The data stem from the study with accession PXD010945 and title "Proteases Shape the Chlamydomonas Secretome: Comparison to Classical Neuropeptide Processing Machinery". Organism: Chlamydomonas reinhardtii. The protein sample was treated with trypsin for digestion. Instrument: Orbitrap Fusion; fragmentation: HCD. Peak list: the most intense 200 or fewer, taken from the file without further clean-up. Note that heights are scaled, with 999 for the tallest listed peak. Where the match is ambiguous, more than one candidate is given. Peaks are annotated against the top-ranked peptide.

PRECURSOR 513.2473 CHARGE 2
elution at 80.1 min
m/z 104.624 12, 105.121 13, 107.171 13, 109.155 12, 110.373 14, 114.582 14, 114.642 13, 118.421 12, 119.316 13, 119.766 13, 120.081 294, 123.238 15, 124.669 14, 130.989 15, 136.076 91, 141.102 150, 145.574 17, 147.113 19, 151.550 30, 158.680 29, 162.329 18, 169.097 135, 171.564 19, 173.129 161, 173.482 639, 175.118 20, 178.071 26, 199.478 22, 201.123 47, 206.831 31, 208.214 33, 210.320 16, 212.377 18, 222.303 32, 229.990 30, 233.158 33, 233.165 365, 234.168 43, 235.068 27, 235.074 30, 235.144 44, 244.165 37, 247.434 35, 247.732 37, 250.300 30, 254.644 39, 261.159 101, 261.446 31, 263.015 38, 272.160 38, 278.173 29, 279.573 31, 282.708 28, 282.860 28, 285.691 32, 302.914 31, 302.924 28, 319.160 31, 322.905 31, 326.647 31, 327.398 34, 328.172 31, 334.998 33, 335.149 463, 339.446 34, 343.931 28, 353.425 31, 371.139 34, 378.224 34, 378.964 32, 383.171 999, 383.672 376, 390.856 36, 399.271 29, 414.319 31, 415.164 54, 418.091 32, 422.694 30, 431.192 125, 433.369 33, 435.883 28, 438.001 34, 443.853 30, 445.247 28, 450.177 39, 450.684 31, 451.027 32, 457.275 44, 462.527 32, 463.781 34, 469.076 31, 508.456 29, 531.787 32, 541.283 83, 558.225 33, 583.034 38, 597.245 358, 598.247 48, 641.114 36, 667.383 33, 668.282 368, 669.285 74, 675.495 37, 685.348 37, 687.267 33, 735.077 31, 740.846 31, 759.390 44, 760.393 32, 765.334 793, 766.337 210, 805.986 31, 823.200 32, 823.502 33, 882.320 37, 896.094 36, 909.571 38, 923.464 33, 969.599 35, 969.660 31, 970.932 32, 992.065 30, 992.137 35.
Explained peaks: y1 175.118, y2 335.149, y3 450.177, y4 597.245, y5 668.282, y6 765.334, y6++ 383.171, b2 261.159, a2 233.165, internal PA-CO 141.102, internal PA 169.097, internal PAFD 431.192, imm F 120.081, a2 isotope 234.168, y6++ isotope 383.672, y4 isotope 598.247, y5 isotope 669.285, y6 isotope 766.337
First choice: LFPAFDC[+57.0215]R (99%)
Mods: carbamidomethylation on C7 | Calculated mass: 1024.4800 Da | Explained intensity: 56% | Bonds covered: 6 of 7 | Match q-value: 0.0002 | Protein: Pherophorin domain-containing protein (CHLRE_17g705300v5, A0A2K3CP86) | Location: 93-100